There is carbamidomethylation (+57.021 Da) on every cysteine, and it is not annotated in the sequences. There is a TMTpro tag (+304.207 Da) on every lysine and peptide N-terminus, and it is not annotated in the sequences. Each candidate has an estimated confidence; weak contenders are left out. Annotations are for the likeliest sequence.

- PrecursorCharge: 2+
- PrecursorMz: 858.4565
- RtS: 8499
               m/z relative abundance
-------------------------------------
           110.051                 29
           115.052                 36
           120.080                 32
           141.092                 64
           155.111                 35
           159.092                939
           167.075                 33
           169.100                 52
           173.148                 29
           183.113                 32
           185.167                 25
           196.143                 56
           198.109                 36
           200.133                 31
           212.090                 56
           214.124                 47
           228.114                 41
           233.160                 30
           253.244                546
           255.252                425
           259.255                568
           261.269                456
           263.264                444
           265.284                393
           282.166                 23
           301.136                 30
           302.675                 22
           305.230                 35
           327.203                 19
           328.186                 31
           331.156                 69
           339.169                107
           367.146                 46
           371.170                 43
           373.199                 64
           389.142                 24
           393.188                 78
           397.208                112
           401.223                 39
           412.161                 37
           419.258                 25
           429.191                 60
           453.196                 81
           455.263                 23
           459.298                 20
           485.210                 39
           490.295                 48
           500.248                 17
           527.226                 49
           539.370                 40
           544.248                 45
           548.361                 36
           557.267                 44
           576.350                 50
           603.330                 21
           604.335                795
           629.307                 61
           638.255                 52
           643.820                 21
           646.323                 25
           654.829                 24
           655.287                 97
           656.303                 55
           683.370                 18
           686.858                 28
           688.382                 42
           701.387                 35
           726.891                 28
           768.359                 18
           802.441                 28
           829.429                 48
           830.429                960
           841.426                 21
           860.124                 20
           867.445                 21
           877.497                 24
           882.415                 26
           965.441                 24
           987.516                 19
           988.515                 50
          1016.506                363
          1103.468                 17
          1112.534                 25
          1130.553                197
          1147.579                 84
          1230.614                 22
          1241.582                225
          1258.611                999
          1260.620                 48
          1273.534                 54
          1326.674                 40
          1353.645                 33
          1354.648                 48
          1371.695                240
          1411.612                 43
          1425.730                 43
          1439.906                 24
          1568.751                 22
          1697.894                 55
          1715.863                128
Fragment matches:
159.092,imm W
327.203,y3-H2O
328.186,y3-NH3
419.258,b1
455.263,NQIV internal
490.295,b2
527.226,NPEW internal
576.350,a3
604.335,b3
655.287,PEWNQ internal
683.370,b4-H2O
701.387,b4
802.441,a5
830.429,b5
988.515,a6
1016.506,b6
1112.534,b7-H2O
1130.553,b7
1230.614,a8
1241.582,b8-NH3
1258.611,b8
1354.648,b9-NH3
1371.695,b9
Likeliest peptide: NANPEWNQIVNL [0.99]
Calculated monoisotopic mass: 1714.8963 Da | Intensity explained: 48% | Cleavages seen: 9 of 11 | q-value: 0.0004 | Neutral mass: 1714.898 Da | Specificity: one end was not made by the enzyme

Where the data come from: Organism(s): Cricetulus griseus. Sample conditions: run type: fraction series; strain: CHO-K1 GS; material: cells; extract: tryptic peptides, high pH reversed-phase fraction; fraction: fraction 3. Protease for the digest: trypsin. Instrument for these spectra: timsTOF Pro.